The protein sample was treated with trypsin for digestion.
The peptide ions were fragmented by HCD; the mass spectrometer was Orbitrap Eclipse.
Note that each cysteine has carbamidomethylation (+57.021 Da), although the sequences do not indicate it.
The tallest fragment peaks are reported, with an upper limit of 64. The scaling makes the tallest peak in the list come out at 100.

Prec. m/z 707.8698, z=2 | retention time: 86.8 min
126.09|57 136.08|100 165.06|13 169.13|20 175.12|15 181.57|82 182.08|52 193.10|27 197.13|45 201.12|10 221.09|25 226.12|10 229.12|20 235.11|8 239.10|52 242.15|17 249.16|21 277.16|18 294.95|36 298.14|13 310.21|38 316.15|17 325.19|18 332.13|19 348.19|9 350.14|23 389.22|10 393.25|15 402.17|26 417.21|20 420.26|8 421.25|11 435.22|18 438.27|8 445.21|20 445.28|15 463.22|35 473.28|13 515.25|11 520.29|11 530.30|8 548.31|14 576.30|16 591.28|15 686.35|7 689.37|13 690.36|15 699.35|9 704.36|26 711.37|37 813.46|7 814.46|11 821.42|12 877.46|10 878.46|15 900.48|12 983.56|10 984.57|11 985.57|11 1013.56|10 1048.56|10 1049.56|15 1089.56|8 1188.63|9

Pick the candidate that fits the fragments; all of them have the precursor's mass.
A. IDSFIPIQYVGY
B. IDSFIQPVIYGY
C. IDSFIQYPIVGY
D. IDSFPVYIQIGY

B
Ion matches (b and y): 6 for A, 11 for B, 9 for C and 5 for D.

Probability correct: 99%
Fragment annotation: {"y1": 182.08, "y2": 239.10, "y3": 402.17, "y4": 515.25, "y6": 711.37, "b2": 229.12, "b3": 316.15, "b4": 463.22, "b5": 576.30, "b6": 704.36, "b8": 900.48, "y2-H2O": 221.09, "b3-H2O": 298.14, "b4-H2O": 445.21, "b6-H2O": 686.35, "a2": 201.12, "a4": 435.22, "a5": 548.31, "prec-NH3^2": 699.35, "int. PVI": 310.21, "int. QPV": 325.19, "int. DSF-H2O": 332.13, "int. SFI": 348.19, "int. DSF": 350.14, "int. FIQ": 389.22, "int. IQPV": 438.27, "int. PVIY": 473.28, "int. PVIYG": 530.30, "imm Y": 136.08}